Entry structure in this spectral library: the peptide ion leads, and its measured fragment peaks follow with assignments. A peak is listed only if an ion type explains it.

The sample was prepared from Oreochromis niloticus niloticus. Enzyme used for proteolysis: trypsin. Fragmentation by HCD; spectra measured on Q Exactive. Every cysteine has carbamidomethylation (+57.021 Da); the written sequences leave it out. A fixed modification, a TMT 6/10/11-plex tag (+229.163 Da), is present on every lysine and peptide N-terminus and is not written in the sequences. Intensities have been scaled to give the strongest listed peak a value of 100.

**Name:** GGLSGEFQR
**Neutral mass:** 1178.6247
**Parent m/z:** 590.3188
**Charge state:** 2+
m/z	Abundance	ion
101.071	10	imm(Q)
102.055	6	imm(E)
112.087	11	imm(R-NH3)
120.081	62	imm(F)
158.092	14	y1-NH3
175.119	60	y1
230.170	100	intact tag
286.151	10	y2-NH3
287.192	8	b1
344.213	11	b2
429.302	10	a3
433.219	5	y3-NH3
450.246	19	y3
457.296	11	b3
544.330	10	b4
601.351	15	b5
723.341	6	y6
730.393	42	b6
849.468	8	a7
877.463	11	b7
Confidence: 0.99

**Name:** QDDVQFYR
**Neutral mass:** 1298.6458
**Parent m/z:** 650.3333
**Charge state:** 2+
m/z	Abundance	ion
101.072	14	imm(Q)
112.087	10	imm(R-NH3)
120.081	37	imm(F)
136.076	39	imm(Y)
158.093	12	y1-NH3
175.119	50	y1
230.171	100	intact tag
321.156	7	y2-NH3
330.235	5	a1
338.184	13	y2
358.229	5	b1
473.258	11	b2
588.284	33	b3
687.352	10	b4
712.380	22	y5
815.412	17	b5
827.409	12	y6
942.430	3	y7
962.478	6	b6
Confidence: 0.99

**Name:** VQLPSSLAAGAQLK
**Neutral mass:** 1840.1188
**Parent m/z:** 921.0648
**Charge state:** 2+
m/z	Abundance	ion
101.071	3	imm(Q)
183.149	8	LP-CO internal
211.144	6	LP internal
230.170	100	intact tag
301.243	26	a1
329.238	45	b1
376.275	39	y1
429.302	8	a2
457.297	99	b2
489.359	14	y2
542.386	23	a3
570.381	44	b3
617.419	14	y3
688.454	5	y4
745.476	15	y5
754.466	4	b5
816.514	13	y6
841.496	7	b6
887.550	11	y7
912.553	5	p-NH3²⁺
954.582	6	b7
1000.633	4	y8
1025.619	7	b8
1096.653	5	b9
1174.699	4	y10
1224.716	4	b11
1271.751	35	y11
1384.833	4	y12
1385.840	5	y12 isotope
1512.895	3	y13
1513.902	4	y13 isotope
Confidence: 0.99